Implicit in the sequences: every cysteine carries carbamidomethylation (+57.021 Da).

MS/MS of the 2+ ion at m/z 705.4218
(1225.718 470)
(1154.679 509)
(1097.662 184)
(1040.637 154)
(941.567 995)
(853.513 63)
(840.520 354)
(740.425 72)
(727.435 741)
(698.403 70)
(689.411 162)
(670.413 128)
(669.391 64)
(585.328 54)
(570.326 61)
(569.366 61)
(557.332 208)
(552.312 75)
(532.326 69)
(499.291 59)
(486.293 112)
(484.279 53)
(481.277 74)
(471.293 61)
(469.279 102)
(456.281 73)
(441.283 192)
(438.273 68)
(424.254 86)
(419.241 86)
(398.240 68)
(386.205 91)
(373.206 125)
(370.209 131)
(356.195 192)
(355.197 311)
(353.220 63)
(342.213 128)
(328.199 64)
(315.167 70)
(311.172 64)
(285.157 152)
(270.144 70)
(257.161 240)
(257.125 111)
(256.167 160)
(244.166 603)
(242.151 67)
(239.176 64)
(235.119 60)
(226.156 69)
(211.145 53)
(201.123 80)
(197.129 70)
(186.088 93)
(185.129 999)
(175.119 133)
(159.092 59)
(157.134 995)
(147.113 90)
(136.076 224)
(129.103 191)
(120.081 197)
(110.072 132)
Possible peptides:
* ALAGGVTLGLAIEPK (99%)
Chemical formula: C64H112N16O19
Monoisotopic mass: 1408.8290 Da
Explained intensity: 75%
Bond coverage: 13 of 14
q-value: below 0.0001
Protein's organism: Homo sapiens
Measured neutral mass: 1408.829 Da
Fragment assignments: 147.113 is y1; 244.166 is y2; 373.206 is y3; 486.293 is y4; 557.332 is y5; 670.413 is y6; 727.435 is y7; 840.520 is y8; 941.567 is y9; 471.293 is y9++; 1040.637 is y10; 1097.662 is y11; 1154.679 is y12; 1225.718 is y13; 185.129 is b2; 256.167 is b3; 370.209 is b5; 469.279 is b6; 570.326 is b7; 740.425 is b9; 853.513 is b10; 129.103 is y1-H2O; 226.156 is y2-H2O; 355.197 is y3-H2O; 552.312 is b7-H2O; 157.134 is a2; 342.213 is a5; 441.283 is a6; 186.088 is int AGG; 201.123 is int VT; 242.151 is int LAG; 285.157 is int AGGV; 315.167 is int GGVT

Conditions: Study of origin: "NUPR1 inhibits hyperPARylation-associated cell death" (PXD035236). The material is from Homo sapiens. The protein sample was treated with trypsin for digestion. MS/MS on Q Exactive Plus, fragmentation by HCD.